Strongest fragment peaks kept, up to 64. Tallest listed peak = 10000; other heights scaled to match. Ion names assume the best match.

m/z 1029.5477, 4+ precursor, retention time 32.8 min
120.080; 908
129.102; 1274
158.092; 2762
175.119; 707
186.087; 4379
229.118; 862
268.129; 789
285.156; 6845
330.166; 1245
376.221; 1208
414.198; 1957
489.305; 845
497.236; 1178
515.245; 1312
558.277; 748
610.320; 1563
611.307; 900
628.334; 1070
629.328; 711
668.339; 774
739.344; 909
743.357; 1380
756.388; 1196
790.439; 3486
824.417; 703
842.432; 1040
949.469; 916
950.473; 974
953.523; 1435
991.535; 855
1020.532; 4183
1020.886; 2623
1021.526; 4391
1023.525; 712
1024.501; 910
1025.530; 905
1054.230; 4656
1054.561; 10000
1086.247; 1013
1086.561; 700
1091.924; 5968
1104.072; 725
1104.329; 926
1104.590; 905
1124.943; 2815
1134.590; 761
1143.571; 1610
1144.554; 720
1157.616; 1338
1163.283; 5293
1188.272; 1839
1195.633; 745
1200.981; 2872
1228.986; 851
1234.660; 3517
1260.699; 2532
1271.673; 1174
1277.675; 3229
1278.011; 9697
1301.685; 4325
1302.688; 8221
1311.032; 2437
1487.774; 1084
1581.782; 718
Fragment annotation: 376.221 = y4 | 489.305 = y5 +I | 790.439 = y14^2+ | 991.535 = y28^3+ | 1020.532 = y29^3+ +S | 1054.230 = y30^3+ +T | 1091.924 = y31^3+ +I | 1124.943 = y32^3+ +V | 1163.283 = y33^3+ +D | 1200.981 = y34^3+ +L | 1234.660 = y35^3+ +T | 1277.675 = y36^3+ +E | 186.087 = b2 +NA | 285.156 = b3 +V | 414.198 = b4 +E | 515.245 = b5 +T | 628.334 = b6 +L | 743.357 = b7 +D | 842.432 = b8 +V | 129.102 = y1-18 | 268.129 = b3-17 | 497.236 = b5-18 | 610.320 = b6-18 | 611.307 = b6-17 | 824.417 = b8-18 | 158.092 = a2 | 229.118 = internal VE | 330.166 = internal VET | 1054.561 = y30^3+ isotope | 1278.011 = y36^3+ isotope
Best hit: NAVETLDVITSDVTGIHATGRKAADGRDVYHIHIISAAK
Confidence: 90%
Next best: -
Elemental formula: C178H292N54O58
Theoretical neutral mass: 4114.1560 Da
Precursor error: +1.4 ppm
Share of listed intensity explained: 63%
Protein: Uncharacterized protein (Amuc_0513, B2UNY1)
Residues: 695-733
Organism: Akkermansia muciniphila
Measured neutral mass: 4114.162 Da
Order not shown by the fragments: N1-A2, D12-D25, G26-I34, S36-K39

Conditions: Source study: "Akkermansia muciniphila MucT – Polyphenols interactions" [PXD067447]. The sample under study is from Akkermansia muciniphila ATCC BAA-835. Cell pellets lysed by sonication in Tris buffer, proteins reduced, alkylated and trypsin digested; peptides analysed by nanoLC-MS/MS on an nLC1000 with an Orbitrap Exploris 480. Proteins were subjected to digestion with trypsin. Measured on Orbitrap Exploris 480 (HCD).